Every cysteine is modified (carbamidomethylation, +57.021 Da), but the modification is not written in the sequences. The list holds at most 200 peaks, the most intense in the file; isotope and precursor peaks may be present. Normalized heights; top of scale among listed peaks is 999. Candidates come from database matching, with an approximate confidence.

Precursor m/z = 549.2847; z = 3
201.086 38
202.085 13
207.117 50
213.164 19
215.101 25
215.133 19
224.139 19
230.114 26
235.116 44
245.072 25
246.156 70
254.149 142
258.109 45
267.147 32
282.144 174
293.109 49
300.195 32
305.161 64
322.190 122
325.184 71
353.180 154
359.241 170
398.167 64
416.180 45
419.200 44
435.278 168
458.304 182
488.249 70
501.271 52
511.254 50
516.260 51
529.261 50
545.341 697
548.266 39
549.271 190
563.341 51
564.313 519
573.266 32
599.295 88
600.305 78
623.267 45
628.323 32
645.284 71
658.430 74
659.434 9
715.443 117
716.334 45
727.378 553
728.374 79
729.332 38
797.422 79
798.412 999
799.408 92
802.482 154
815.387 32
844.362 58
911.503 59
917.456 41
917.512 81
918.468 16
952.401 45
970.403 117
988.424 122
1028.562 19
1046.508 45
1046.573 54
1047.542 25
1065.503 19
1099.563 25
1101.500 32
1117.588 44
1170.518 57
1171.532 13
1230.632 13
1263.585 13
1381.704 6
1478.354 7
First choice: SAAGELAEDSGLSVLAR (99%)
Mods: none
Elemental formula: C68H116N20O27
Calculated mass: 1644.8319 Da
Mass error: +0.2 ppm
Bonds covered: 11 of 16
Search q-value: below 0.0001
Source protein: EF-hand domain family member D2 (EFHD2, A0A060WKP5)
Location: 156-172
Protein's organism: Oncorhynchus mykiss
Neutral mass: 1644.832 Da
Residues whose order the peaks leave open: S1-A3, G4-E5, A7-E8, A16-R17
What each peak is: b3 at 230.114, y2 at 246.156, int. AGE at 258.109, y3 at 359.241, b5-H2O at 398.167, b5 at 416.180, y4 at 458.304, a6 at 501.271, b6-H2O at 511.254, b6 at 529.261, y5 at 545.341, y6 at 658.430, y6 isotope at 659.434, y7 at 715.443, b8 at 729.332, y8 at 802.482, b9 at 844.362, y9 at 917.512, b11-H2O at 970.403, b11 at 988.424, y11-H2O at 1099.563, b12 at 1101.500, y11 at 1117.588, b13-H2O at 1170.518

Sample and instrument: The sample was prepared from Oncorhynchus mykiss. Experimental condition: material: posterior intestinal mucosa; treatment: Yersinia ruckeri biotype 2 (A7959-11) bath exposure; time: 3 days post exposure; extract: FASP tryptic digest. Digested with trypsin. The measurements were made on TripleTOF 5600.